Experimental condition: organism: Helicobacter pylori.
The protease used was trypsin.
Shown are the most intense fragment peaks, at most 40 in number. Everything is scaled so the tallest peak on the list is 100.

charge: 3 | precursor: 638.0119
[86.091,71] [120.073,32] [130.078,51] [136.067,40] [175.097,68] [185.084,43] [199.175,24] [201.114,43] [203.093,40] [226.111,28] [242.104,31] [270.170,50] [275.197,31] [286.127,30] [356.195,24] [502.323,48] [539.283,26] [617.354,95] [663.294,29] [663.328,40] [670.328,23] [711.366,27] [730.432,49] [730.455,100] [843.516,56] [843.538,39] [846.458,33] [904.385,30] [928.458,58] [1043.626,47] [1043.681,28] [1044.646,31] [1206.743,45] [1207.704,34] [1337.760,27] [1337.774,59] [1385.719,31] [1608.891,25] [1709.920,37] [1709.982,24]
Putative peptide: TTTASLMYSLLLDLNKK
Confidence: probable, 90%
Mods: none
Formula: C85H146N20O27S
Calculated mass: 1911.0387 Da
Error: -13.0 ppm
Explained intensity: 27%
Backbone bonds with an ion: 8 of 16
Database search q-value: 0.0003
Observed mass: 1911.014 Da
Order not shown by the fragments: A4-L6, M7-Y8, S9-L10, L14-K17
Assigned peaks:
* 502.323 = y4
* 617.354 = y5
* 730.455 = y6
* 843.538 = y7
* 1043.626 = y9
* 1337.760 = y11
* 1608.891 = y14
* 1709.920 = y15
* 846.458 = y15-H2O^2